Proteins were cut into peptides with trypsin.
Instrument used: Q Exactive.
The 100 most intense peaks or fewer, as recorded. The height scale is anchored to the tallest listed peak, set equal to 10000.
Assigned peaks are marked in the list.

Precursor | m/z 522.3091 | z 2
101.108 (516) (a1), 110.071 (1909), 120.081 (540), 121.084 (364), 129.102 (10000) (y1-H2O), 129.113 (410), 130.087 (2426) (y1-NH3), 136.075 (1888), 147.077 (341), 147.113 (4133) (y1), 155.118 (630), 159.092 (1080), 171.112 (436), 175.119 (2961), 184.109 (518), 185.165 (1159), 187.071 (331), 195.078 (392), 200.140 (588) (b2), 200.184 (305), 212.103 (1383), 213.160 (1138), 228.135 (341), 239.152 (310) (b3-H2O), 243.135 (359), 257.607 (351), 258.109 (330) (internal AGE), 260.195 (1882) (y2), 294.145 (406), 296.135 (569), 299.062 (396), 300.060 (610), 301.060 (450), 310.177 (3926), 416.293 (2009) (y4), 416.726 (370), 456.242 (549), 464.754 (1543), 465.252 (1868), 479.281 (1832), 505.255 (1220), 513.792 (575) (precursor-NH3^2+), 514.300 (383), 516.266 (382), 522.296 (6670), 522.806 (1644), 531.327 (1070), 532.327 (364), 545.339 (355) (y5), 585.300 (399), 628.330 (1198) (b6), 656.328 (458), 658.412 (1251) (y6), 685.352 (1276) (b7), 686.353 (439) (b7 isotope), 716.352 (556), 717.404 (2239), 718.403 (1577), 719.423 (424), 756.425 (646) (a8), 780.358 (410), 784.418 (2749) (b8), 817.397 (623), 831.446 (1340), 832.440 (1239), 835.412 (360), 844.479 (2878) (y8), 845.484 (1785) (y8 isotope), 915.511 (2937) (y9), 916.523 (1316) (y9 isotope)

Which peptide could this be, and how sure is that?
{"KAGELEGVIK": "99%"}

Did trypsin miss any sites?
1, after K1.

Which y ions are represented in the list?
y1, y2, y4, y5, y6, y8 and y9.